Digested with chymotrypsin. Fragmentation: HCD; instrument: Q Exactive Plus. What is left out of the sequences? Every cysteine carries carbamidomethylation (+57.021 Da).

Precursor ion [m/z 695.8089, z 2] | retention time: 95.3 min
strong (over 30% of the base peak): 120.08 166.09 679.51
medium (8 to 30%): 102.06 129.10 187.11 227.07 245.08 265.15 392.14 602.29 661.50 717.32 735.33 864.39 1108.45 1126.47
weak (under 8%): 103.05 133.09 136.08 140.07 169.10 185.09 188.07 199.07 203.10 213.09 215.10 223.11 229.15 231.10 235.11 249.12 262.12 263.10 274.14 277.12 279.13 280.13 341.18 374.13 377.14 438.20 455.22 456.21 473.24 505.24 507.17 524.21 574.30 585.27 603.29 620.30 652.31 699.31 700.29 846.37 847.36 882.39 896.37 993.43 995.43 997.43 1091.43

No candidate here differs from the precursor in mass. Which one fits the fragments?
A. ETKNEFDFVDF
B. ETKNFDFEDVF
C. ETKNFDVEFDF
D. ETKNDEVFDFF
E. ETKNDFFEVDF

B, i.e. ETKNFDFEDVF. Ion types: b and y; matched: 4 for A, 8 for B, 5 for C, 4 for D and 5 for E.

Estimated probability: 0.99
Annotation: y1+ 166.09; y2+ 265.15; b2+ 231.10; b4+ 473.24; b5+ 620.30; b6+ 735.33; b7+ 882.39; b9+ 1126.47; b2-H2O+ 213.09; b3-H2O+ 341.18; b4-H2O+ 455.22; b5-H2O+ 602.29; b6-H2O+ 717.32; b7-H2O+ 864.39; b8-H2O+ 993.43; b9-H2O+ 1108.45; a1+ 102.06; a2+ 203.10; internal DV-CO 187.11; internal DV 215.10; internal ED-H2O 227.07; internal FD-CO 235.11; internal ED 245.08; internal FE-CO 249.12; internal NF 262.12; internal FD 263.10; internal FE 277.12; internal DFE-H2O 374.13; internal NFD 377.14; internal DFE 392.14; internal KNFD 505.24; internal DFED 507.17; internal NFDF 524.21; imm F 120.08